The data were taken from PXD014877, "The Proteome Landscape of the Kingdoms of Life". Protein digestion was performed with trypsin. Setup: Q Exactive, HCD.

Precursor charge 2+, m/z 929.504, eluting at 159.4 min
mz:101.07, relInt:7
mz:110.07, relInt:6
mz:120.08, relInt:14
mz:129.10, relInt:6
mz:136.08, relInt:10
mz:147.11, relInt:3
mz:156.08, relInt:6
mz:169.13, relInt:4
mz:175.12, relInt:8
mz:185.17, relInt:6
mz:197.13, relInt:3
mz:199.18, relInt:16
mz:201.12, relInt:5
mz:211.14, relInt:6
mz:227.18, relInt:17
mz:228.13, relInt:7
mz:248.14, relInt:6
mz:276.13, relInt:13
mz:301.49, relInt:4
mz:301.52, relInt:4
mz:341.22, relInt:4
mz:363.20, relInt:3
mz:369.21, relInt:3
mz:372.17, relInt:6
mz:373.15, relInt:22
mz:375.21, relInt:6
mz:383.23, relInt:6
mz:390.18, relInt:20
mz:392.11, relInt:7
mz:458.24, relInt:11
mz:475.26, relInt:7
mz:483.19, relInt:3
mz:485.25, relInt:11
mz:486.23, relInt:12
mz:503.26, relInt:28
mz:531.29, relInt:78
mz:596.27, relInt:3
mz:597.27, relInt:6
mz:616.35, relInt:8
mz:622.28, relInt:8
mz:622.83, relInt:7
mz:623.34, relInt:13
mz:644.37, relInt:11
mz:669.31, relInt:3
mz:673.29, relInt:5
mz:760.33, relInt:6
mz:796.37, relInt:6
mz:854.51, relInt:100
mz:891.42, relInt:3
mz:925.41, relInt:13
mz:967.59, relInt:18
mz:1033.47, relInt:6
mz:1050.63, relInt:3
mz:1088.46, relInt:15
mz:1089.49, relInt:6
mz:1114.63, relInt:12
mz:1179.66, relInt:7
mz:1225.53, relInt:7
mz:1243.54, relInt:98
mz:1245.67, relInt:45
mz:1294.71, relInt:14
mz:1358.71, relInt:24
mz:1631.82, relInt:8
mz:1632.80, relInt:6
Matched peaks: 175.12 is y1 +R, 363.20 is y3 +TS, 531.29 is y5 +PA, 644.37 is y6 +L, 854.51 is y8 +PL, 967.59 is y9 +L, 1114.63 is y10 +M[Oxidation], 1358.71 is y12 +DE, 1631.82 is y15 +SSV, 227.18 is b2 +LI, 891.42 is b8, 1050.63 is y10-CH4SO, 1294.71 is y12-CH4SO, 383.23 is b4-H2O, 199.18 is a2, 392.11 is int. DEM[Oxidation]
Best candidate: LISSVDEM[Oxidation]LPLLPATSR (prob. 99%)
Modifications: oxidation on M8
Theoretical neutral mass: 1856.9918 Da
Share of listed intensity explained: 39%
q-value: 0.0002
Protein match: Protein-tyrosine kinase 2-beta (PTK2B, A0A8V0XZ82)
Position in protein: 1007-1023
Precursor neutral mass: 1856.993 Da
Order not fixed by the main ion series: S3-V5, D6-E7, P10-L11, P13-A14, T15-S16